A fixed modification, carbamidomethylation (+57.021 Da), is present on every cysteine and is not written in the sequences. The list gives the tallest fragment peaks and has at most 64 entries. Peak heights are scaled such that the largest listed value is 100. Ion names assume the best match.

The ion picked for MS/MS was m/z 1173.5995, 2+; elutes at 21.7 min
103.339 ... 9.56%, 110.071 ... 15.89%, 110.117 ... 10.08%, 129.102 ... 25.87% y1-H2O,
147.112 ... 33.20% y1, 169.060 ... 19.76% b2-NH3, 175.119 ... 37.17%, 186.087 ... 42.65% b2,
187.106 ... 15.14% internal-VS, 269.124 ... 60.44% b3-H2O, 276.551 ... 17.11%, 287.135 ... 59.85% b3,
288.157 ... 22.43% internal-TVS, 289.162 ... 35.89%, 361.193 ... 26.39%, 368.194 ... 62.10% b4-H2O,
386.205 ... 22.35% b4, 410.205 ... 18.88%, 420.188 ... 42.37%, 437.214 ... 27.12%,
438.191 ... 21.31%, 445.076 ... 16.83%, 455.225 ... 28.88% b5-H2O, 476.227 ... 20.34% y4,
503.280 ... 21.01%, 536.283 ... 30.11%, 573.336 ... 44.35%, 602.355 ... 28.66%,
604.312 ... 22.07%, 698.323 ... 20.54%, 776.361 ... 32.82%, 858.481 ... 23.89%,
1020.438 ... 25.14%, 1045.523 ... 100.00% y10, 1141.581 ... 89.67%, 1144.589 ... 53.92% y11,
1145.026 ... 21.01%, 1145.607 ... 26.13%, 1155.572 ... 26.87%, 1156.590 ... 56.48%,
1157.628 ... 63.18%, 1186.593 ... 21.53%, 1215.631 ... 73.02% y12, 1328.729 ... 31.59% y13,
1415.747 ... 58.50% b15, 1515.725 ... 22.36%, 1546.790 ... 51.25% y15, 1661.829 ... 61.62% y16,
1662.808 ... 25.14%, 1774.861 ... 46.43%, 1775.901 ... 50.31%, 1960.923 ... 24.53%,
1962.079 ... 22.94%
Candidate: GQTVSVIDMSLAVGGRPTTDVDK
Chance of being right: 99%
Mass error: -2.2 ppm
Matched intensity: 45%
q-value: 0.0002

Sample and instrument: organism=Vibrio cholerae O1 biovar El Tor str. N16961. Membrane fractions of Vibrio cholerae wild type, a glpG deletion mutant and an rssP insertion mutant were compared by label-free proteomics. The aim was to find proteins that need the rhomboid proteases GlpG or RssP for membrane localization. The sample: strain: N16961; material: membrane fraction; fraction: gel band 10. Peptides were generated by digestion with trypsin. Instrument: Orbitrap Fusion Lumos.